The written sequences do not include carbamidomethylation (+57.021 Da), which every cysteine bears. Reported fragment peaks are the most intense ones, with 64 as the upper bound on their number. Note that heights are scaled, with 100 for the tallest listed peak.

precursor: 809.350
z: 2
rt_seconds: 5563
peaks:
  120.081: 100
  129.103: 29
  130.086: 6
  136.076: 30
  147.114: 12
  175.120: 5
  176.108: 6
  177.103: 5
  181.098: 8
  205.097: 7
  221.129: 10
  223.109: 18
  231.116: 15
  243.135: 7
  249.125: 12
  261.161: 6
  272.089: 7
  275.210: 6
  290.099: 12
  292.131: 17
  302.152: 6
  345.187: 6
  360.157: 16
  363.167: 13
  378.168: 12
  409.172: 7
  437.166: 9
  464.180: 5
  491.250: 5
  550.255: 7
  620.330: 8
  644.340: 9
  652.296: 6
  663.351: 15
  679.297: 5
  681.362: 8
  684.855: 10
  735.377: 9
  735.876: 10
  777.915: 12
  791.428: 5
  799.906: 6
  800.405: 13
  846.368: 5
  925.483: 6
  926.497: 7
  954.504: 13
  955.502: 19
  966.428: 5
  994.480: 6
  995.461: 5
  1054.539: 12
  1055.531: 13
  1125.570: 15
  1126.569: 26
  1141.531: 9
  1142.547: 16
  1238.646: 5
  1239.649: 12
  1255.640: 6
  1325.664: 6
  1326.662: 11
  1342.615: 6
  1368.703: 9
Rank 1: SSDFLESAELDSGGFG
Probability correct: 85%
Runners-up: anything else [15%]
Modifications: none
Chemical formula: C69H100N16O29
Calculated mass: 1616.6842 Da
Backbone bonds with an ion: 6 of 15
Measured neutral mass: 1616.685 Da
Cleavage: one end was not made by the enzyme
Order not shown by the fragments: S1-D3, S7-E9, L10-G14, F15-G16
Interpreted peaks:
120.081,immonium F
205.097,y2-H2O
223.109,y2
272.089,b3-H2O
290.099,b3
409.172,a4
437.166,b4
550.255,b5
652.296,y7
679.297,b6

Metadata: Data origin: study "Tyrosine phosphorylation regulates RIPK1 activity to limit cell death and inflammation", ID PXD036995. The sample analysed here came from Homo sapiens. Sample details: strain: HEK293T; material: cells; genotype: overexpression of Flag-tagged human RIPK1; treatment: anti-Flag pull-down of Flag-RIPK1; extract: anti-Flag immunoprecipitate, in-gel tryptic digest. Enzyme: trypsin. The measurements used Orbitrap Fusion as the mass spectrometer and HCD for fragmentation.